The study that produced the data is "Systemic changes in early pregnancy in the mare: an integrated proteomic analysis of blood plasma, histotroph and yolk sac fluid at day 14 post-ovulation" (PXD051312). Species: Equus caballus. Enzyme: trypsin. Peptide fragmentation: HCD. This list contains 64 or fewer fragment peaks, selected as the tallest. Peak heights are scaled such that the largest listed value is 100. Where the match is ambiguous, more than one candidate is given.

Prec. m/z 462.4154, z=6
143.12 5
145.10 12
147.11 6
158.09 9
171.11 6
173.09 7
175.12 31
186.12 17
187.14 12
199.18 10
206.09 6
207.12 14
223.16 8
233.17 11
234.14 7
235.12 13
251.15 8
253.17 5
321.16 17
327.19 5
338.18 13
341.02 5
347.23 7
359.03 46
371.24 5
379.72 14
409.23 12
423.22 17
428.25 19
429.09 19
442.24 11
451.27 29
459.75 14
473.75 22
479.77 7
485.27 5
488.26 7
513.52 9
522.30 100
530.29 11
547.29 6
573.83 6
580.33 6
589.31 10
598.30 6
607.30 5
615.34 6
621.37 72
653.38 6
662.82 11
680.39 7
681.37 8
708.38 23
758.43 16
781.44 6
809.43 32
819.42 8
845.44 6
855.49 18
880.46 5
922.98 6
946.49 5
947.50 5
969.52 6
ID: ATLRYFQHLLGKQEDNPHVALYR
P(correct): 99%
PTMs: none
Monoisotopic mass: 2768.4511 Da
Precursor mass error: -0.8 ppm
Explained intensity: 57%
Backbone bonds with an ion: 12 of 22
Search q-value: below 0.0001
From protein: Hypoxia up-regulated protein 1 (HYOU1, A0A9L0R567)
Order taken from the database: A1-T2, L3-Q7, H8-L9, L10-Q13, E14-D15
What each peak is:
175.12: y1
338.18: y2
451.27: y3
522.30: y4
621.37: y5
758.43: y6
379.72: y6 2+
855.49: y7
428.25: y7 2+
969.52: y8
485.27: y8 2+
607.30: y10 2+
547.29: y14 3+
173.09: b2
880.46: b7
158.09: y1-NH3
321.16: y2-NH3
598.30: y10-H2O 2+
662.82: y11-NH3 2+
145.10: a2
143.12: int. LG-CO
171.11: int. LG
186.12: int. GK
207.12: int. PH-CO
223.16: int. HL-CO
235.12: int. PH
251.15: int. HL
371.24: int. TLR
580.33: int. LRYF
681.37: int. PHVALY